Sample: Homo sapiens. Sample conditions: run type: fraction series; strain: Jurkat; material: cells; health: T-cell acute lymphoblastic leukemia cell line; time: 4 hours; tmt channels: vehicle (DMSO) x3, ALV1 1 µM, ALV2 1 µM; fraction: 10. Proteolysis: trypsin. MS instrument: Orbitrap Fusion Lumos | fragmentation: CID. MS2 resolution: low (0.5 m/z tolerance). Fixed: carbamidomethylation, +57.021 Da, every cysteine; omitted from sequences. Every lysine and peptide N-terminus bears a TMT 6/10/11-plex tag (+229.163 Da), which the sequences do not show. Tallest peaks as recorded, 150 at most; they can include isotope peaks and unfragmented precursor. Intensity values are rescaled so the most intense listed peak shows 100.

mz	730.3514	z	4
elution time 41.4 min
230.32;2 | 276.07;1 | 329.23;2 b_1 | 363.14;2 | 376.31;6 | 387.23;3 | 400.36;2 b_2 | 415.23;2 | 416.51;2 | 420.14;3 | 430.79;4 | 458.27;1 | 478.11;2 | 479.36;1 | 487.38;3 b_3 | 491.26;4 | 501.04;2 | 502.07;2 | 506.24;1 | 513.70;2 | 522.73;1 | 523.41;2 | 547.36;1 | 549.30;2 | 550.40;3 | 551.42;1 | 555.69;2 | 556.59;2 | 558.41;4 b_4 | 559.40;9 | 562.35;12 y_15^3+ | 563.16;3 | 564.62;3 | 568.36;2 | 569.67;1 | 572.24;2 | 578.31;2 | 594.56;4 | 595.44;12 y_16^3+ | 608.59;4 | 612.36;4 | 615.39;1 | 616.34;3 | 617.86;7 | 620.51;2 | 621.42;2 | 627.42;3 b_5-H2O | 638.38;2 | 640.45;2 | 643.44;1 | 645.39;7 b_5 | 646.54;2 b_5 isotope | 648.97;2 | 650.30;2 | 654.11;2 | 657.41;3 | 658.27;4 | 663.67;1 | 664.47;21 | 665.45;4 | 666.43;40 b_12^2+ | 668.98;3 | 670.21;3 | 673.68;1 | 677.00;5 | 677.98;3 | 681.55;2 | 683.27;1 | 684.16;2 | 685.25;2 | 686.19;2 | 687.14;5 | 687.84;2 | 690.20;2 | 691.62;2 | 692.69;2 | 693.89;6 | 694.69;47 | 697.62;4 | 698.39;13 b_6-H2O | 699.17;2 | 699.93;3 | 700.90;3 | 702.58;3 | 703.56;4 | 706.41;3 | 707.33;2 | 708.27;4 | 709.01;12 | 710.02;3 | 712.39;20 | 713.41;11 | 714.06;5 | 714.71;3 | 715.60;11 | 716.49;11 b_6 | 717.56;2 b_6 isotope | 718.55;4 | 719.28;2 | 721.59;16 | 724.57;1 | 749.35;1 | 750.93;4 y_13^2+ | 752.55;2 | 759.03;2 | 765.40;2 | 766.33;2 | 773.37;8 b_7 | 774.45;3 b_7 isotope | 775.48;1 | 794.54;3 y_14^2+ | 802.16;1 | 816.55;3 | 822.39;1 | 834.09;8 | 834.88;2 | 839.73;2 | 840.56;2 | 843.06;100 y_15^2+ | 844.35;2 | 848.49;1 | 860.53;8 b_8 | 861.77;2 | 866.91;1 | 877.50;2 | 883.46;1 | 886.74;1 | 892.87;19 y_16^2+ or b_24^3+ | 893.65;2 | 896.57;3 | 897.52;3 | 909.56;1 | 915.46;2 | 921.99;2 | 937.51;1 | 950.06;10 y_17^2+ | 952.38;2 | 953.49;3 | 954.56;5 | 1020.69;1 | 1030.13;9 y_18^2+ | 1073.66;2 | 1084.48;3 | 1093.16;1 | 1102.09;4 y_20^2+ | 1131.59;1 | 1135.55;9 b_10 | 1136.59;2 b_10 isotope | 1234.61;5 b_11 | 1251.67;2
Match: VASASAGSCDVPSPFNHRPGSHLDSH
Match confidence: high, 99%
Calculated mass: 2917.3728 Da
Error: +1.3 ppm
Explained intensity: 41%
Cleavages seen: 13 of 25
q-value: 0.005
Order not shown by the fragments: P14-H26